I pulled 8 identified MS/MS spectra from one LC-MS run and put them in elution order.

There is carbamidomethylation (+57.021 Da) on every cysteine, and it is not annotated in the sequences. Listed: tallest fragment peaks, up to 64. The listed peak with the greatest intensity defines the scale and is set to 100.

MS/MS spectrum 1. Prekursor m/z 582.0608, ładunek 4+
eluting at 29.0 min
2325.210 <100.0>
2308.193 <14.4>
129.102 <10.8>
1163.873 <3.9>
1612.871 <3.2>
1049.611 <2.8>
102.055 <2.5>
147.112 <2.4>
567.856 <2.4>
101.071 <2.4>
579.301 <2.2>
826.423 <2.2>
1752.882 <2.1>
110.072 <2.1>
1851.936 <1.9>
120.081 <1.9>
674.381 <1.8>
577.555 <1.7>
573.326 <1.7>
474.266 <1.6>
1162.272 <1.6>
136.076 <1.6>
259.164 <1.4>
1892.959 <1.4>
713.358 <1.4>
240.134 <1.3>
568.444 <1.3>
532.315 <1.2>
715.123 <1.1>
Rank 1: NRELAEGEKRLPEETVAQQK, highly likely
Intensity explained: 77%; Backbone bonds with an ion: 5 of 19; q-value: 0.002; Stretches of unproven order: N1-E6, G7-E14, A17-Q19
What each peak is: [(147.112, "y(1)"), (474.266, "y(4)"), (573.326, "y(5)"), (674.381, "y(6)"), (1612.871, "y(14)"), (713.358, "b(6)"), (826.423, "b(14)^2"), (1752.882, "b(15)"), (1851.936, "b(16)"), (129.102, "y(1)-18"), (577.555, "p-18^4"), (2325.210, "p"), (101.071, "Imm-Q"), (102.055, "Imm-E")]

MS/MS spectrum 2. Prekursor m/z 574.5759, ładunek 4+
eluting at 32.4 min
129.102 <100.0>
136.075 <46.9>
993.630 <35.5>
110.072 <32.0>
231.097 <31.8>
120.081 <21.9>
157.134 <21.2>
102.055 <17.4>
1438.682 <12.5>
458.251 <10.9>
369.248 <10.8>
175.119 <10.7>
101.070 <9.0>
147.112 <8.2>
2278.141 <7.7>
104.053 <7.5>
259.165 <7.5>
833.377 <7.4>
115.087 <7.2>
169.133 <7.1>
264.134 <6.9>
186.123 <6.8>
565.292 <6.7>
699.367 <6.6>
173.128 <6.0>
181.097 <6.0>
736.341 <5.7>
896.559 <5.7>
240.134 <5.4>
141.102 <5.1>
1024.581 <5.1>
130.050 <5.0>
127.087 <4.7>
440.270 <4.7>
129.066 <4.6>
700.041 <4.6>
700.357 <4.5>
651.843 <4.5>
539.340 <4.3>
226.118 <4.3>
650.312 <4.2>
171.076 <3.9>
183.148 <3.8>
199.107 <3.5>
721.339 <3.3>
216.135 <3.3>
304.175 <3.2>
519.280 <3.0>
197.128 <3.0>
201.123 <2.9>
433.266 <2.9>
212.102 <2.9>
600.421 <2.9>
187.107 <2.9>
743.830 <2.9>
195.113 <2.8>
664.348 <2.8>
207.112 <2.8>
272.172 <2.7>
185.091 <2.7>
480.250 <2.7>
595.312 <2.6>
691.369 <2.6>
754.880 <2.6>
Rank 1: NKKLEEGGPVYSPPAQVVVRK, highly likely
Intensity explained: 43%; Backbone bonds with an ion: 5 of 20; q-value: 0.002; Stretches of unproven order: N1-K3, L4-S12, P14-Q16, V17-R20
What each peak is: [(147.112, "y(1)"), (600.421, "y(5)"), (896.559, "y(8)"), (993.630, "y(9)"), (186.123, "b(3)^2"), (651.843, "b(12)^2"), (700.357, "b(13)^2"), (129.102, "y(1)-18"), (440.270, "y(8)-17^2"), (226.118, "b(2)-17"), (691.369, "b(13)-18^2"), (212.102, "int. GGP"), (101.070, "Imm-Q"), (102.055, "Imm-E"), (136.075, "Imm-Y")]

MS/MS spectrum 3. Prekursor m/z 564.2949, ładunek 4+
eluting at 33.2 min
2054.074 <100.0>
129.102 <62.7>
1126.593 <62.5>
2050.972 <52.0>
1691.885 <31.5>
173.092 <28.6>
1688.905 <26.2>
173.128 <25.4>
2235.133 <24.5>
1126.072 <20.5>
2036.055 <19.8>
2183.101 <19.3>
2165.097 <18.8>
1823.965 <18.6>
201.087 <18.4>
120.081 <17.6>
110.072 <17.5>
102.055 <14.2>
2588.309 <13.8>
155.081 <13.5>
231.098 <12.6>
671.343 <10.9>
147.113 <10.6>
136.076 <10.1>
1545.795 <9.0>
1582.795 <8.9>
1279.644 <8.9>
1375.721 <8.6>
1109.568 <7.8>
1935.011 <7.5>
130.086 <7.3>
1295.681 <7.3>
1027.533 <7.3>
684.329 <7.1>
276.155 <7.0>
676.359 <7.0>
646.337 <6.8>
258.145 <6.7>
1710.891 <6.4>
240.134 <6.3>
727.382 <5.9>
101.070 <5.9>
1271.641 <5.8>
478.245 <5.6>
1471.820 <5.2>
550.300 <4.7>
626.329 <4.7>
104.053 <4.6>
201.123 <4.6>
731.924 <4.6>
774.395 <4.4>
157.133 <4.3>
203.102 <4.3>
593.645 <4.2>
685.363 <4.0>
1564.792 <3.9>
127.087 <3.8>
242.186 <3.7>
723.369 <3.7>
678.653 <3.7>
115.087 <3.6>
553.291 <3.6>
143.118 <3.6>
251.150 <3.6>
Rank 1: AETELKELEQKHTQLAEEK, almost certain
Intensity explained: 47%; Backbone bonds with an ion: 11 of 18; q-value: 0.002; Stretches of unproven order: T3-E4, L8-K11, H12-L15
What each peak is: [(147.113, "y(1)"), (276.155, "y(2)"), (203.102, "y(3)^2"), (478.245, "y(8)^2"), (727.382, "y(12)^2"), (1582.795, "y(13)"), (1710.891, "y(14)"), (1823.965, "y(15)"), (2054.074, "y(17)"), (1027.533, "y(17)^2"), (685.363, "y(17)^3"), (2183.101, "y(18)"), (201.087, "b(2)"), (593.645, "b(15)^3"), (129.102, "y(1)-18"), (130.086, "y(1)-17"), (258.145, "y(2)-18"), (1564.792, "y(13)-18"), (1935.011, "y(16)-18"), (2036.055, "y(17)-18"), (2165.097, "y(18)-18"), (173.092, "a(2)"), (101.070, "Imm-Q"), (102.055, "Imm-E"), (110.072, "Imm-H")]

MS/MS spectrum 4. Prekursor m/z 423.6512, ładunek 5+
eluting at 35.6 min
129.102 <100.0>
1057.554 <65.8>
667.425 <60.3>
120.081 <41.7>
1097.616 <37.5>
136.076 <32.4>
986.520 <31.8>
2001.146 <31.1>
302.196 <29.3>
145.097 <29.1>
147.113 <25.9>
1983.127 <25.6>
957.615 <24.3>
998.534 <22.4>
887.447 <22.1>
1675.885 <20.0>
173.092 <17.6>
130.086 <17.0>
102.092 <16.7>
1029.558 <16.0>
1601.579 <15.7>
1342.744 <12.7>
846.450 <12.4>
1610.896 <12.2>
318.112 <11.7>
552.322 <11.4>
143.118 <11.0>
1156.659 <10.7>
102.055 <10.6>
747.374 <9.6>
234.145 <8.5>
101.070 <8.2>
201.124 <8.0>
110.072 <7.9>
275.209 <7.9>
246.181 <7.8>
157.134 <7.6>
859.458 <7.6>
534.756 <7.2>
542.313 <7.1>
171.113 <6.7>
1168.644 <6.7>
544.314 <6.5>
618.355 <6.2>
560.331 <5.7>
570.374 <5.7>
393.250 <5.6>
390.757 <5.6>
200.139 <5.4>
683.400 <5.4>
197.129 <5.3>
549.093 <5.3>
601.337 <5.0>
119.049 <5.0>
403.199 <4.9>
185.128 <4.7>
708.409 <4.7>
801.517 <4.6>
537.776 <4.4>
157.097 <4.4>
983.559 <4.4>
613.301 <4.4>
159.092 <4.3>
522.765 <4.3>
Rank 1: LAKIQKPTLDKPSAETFVK, highly likely
Intensity explained: 30%; Backbone bonds with an ion: 6 of 18; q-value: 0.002; Stretches of unproven order: I4-T16
What each peak is: [(147.113, "y(1)"), (246.181, "y(2)"), (393.250, "y(3)"), (197.129, "y(3)^2"), (601.337, "y(16)^3"), (2001.146, "y(18)"), (185.128, "b(2)"), (129.102, "y(1)-18"), (130.086, "y(1)-17"), (1983.127, "y(18)-18"), (157.134, "a(2)"), (101.070, "Imm-Q"), (102.055, "Imm-E"), (120.081, "Imm-F")]

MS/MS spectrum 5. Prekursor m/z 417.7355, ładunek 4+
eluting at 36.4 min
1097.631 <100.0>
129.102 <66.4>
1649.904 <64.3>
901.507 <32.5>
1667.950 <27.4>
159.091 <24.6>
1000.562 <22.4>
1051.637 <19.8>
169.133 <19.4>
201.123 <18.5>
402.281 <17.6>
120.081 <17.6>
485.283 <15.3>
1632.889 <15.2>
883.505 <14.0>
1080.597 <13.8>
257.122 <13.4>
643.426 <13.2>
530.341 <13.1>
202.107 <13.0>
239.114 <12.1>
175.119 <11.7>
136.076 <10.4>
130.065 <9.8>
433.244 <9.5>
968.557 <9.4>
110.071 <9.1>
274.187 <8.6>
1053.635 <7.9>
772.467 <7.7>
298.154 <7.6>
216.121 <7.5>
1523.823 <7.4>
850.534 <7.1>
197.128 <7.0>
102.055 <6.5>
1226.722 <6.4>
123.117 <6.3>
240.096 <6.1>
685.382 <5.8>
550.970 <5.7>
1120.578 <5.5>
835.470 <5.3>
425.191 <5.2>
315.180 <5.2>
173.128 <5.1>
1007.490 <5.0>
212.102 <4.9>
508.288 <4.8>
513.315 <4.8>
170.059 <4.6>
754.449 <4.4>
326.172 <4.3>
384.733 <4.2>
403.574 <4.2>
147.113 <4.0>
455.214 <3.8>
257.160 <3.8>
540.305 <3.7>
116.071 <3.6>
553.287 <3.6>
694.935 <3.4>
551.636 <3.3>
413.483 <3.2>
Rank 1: QQWKPVEELQKVR, almost certain
Intensity explained: 46%; Backbone bonds with an ion: 9 of 12; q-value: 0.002; Stretches of unproven order: W3-K4, P5-V6
What each peak is: [(175.119, "y(1)"), (274.187, "y(2)"), (402.281, "y(3)"), (530.341, "y(4)"), (643.426, "y(5)"), (772.467, "y(6)"), (901.507, "y(7)"), (1097.631, "y(9)"), (257.122, "b(2)"), (257.160, "y(2)-17"), (513.315, "y(4)-17"), (754.449, "y(6)-18"), (883.505, "y(7)-18"), (1080.597, "y(9)-17"), (239.114, "b(2)-18"), (240.096, "b(2)-17"), (425.191, "b(3)-18"), (553.287, "b(4)-18"), (1007.490, "b(8)-18"), (1120.578, "b(9)-18"), (413.483, "p-17^4"), (169.133, "int. PV-28"), (197.128, "int. PV"), (315.180, "int. WK"), (326.172, "int. PVE"), (455.214, "int. PVEE"), (102.055, "Imm-E"), (159.091, "Imm-W")]

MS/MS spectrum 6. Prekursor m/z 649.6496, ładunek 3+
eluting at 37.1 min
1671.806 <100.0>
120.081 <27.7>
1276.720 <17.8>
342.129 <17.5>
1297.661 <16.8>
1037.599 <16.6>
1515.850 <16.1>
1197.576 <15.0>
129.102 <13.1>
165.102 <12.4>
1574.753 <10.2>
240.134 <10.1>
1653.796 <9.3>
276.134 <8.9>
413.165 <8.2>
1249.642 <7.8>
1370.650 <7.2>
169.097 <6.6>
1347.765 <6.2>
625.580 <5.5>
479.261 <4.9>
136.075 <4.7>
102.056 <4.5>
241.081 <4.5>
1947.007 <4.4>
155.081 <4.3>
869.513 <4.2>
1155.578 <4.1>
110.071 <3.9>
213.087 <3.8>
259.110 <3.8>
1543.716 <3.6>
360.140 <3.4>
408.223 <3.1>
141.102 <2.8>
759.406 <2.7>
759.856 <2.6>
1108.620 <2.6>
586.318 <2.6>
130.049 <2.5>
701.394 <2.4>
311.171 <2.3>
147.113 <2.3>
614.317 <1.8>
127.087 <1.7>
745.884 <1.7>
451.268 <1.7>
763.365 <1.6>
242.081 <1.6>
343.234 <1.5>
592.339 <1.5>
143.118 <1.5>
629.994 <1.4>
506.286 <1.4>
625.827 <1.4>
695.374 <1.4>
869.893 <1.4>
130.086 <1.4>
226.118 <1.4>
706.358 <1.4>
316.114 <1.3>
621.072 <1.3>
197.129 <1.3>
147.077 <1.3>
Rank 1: FQPGFGSAGGSNTFSRTTK, highly likely
Intensity explained: 41%; Backbone bonds with an ion: 5 of 18; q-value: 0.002; Stretches of unproven order: F1-Q2, G4-A8, G9-F14, S15-T18
What each peak is: [(147.113, "y(1)"), (592.339, "y(5)"), (1155.578, "y(11)"), (1574.753, "y(16)"), (1671.806, "y(17)"), (276.134, "b(2)"), (129.102, "y(1)-18"), (130.086, "y(1)-17"), (1653.796, "y(17)-18"), (259.110, "b(2)-17"), (120.081, "Imm-F")]

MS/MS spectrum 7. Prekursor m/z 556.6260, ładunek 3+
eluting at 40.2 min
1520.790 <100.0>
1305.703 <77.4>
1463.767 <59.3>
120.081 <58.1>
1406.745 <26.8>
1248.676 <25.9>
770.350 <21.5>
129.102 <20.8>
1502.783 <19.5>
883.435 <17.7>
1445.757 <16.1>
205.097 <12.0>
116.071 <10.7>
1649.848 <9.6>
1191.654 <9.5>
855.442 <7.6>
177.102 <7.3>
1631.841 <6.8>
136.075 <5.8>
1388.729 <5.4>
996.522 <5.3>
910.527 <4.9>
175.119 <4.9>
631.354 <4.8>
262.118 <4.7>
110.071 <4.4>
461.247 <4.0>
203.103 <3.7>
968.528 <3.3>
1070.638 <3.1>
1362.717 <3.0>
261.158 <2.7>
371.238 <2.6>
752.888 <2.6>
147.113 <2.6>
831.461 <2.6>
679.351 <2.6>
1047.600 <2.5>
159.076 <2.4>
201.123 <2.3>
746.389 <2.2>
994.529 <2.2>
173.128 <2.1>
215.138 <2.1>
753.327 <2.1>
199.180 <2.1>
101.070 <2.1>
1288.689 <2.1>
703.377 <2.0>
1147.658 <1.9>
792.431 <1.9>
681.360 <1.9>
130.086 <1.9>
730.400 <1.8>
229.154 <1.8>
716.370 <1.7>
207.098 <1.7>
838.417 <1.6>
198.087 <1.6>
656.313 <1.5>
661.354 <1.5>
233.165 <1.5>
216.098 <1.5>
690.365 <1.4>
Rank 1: FGGTGGGSVRIGSGGVFR, almost certain
Intensity explained: 70%; Backbone bonds with an ion: 10 of 17; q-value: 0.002; Stretches of unproven order: G7-S8, V9-R10, G12-F17
What each peak is: [(175.119, "y(1)"), (679.351, "y(7)"), (792.431, "y(8)"), (1047.600, "y(10)"), (1191.654, "y(12)"), (1248.676, "y(13)"), (1305.703, "y(14)"), (1406.745, "y(15)"), (1463.767, "y(16)"), (1520.790, "y(17)"), (205.097, "b(2)"), (262.118, "b(3)"), (461.247, "y(4)-17"), (1388.729, "y(15)-18"), (1445.757, "y(16)-18"), (1502.783, "y(17)-18"), (177.102, "a(2)"), (159.076, "int. GT"), (198.087, "int. GGT-18"), (216.098, "int. GGT"), (120.081, "Imm-F")]

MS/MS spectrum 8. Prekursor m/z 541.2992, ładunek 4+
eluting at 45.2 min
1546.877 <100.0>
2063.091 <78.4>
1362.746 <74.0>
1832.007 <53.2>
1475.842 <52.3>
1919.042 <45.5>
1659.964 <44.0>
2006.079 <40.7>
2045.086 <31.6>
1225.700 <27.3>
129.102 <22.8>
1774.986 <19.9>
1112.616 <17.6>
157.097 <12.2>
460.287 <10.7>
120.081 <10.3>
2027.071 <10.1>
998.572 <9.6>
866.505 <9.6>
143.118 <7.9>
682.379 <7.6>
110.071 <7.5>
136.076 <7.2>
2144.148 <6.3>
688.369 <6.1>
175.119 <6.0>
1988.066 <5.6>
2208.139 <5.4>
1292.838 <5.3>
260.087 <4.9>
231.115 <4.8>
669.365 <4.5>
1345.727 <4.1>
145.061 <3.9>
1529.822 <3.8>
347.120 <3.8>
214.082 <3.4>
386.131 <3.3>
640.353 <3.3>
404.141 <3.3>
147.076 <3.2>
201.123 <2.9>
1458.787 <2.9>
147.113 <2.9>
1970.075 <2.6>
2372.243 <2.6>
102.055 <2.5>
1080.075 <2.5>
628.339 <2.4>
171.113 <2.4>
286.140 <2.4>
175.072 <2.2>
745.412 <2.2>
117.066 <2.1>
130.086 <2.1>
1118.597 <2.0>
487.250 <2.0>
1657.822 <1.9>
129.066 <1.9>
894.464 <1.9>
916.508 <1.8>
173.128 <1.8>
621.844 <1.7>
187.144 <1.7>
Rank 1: VGSSGDIALHLNPRIGDSVVR, almost certain
Intensity explained: 86%; Backbone bonds with an ion: 15 of 20; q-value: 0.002; Stretches of unproven order: P13-R14, I15-D17, S18-V20
What each peak is: [(175.119, "y(1)"), (460.287, "y(4)"), (745.412, "y(7)"), (998.572, "y(9)"), (1112.616, "y(10)"), (1225.700, "y(11)"), (1362.746, "y(12)"), (1475.842, "y(13)"), (1546.877, "y(14)"), (1659.964, "y(15)"), (1774.986, "y(16)"), (1832.007, "y(17)"), (916.508, "y(17)^2"), (1919.042, "y(18)"), (640.353, "y(18)^3"), (2006.079, "y(19)"), (669.365, "y(19)^3"), (2063.091, "y(20)"), (688.369, "y(20)^3"), (157.097, "b(2)"), (1988.066, "b(20)"), (1345.727, "y(12)-17"), (2045.086, "y(20)-18"), (129.102, "a(2)"), (117.066, "int. GS-28"), (143.118, "int. IG-28"), (145.061, "int. GS"), (147.076, "int. SS-28"), (171.113, "int. IG"), (175.072, "int. SS"), (260.087, "int. SGD"), (286.140, "int. GDI"), (347.120, "int. SSGD"), (110.071, "Imm-H")]

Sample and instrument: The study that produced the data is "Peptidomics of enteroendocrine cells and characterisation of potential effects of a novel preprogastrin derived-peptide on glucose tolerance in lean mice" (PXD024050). Species sampled: Mus musculus. Peptidomics of mouse enteroendocrine cells (FACS-purified NeuroD1/YFP-positive cells), gastrointestinal tissue and primary intestinal culture supernatants to identify novel gut-derived peptides. Designs include regional comparison along the gut, basal versus forskolin/IBMX/glucose-stimulated secretion, and lean versus high fat diet-fed mice. Selected candidate peptides were then tested in vivo for effects on glucose tolerance. Take into account that no protease digestion was applied to these peptides. Acquisition was done on Q Exactive.